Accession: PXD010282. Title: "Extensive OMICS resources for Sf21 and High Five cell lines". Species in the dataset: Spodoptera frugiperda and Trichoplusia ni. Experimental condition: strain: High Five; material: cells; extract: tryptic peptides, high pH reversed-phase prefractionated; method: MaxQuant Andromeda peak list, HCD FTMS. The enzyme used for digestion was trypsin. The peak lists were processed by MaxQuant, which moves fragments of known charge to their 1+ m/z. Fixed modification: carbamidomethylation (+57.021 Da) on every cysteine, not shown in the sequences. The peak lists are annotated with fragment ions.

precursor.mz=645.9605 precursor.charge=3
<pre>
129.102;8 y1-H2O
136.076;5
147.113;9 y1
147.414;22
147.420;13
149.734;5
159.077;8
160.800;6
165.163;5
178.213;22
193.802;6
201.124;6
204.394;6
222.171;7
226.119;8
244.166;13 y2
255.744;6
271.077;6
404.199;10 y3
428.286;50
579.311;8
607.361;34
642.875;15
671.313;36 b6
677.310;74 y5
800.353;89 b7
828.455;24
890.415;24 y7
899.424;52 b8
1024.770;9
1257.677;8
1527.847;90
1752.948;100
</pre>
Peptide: VRGQDDEVM(ox)NVSWCPK
Reliability: very high
Modified residues: oxidation on M9
Chemical formula: C80H126N24O28S2
Error: -0.9 ppm
Intensity explained: 40%
Species: Trichoplusia ni
Neutral mass: 1934.860 Da